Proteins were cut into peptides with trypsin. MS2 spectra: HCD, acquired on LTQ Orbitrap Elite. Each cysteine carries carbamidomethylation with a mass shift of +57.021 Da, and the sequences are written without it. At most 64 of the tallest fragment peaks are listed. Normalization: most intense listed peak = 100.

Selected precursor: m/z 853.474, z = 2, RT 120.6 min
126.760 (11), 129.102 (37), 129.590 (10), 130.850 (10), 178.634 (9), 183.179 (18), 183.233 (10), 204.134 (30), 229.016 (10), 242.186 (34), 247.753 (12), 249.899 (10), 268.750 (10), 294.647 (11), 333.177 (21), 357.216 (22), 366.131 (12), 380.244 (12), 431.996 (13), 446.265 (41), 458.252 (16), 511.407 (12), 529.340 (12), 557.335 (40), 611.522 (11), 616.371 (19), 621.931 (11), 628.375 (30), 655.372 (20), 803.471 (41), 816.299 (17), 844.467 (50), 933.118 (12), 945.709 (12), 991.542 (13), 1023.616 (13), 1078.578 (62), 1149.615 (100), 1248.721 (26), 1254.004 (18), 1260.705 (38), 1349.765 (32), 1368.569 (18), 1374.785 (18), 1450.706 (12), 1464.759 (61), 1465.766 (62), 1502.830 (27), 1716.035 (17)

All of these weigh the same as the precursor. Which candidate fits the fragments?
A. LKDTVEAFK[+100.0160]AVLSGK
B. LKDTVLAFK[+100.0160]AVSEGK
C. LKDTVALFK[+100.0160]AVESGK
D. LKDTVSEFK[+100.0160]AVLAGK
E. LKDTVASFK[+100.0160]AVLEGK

Best fit: E
Count the b and y ions that match: 8 for A, 9 for B, 10 for C, 8 for D and 16 for E.

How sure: almost certain
Marked peaks: y1-18 (129.102), y2 (204.134), b2 (242.186), y3 (333.177), b3 (357.216), y4 (446.265), b4 (458.252), b5 (557.335), y6 (616.371), b6 (628.375), y7 (844.467), y8 (991.542), y9 (1078.578), y10 (1149.615), b11 (1260.705), y13 (1464.759), y13 isotope (1465.766), b13 (1502.830)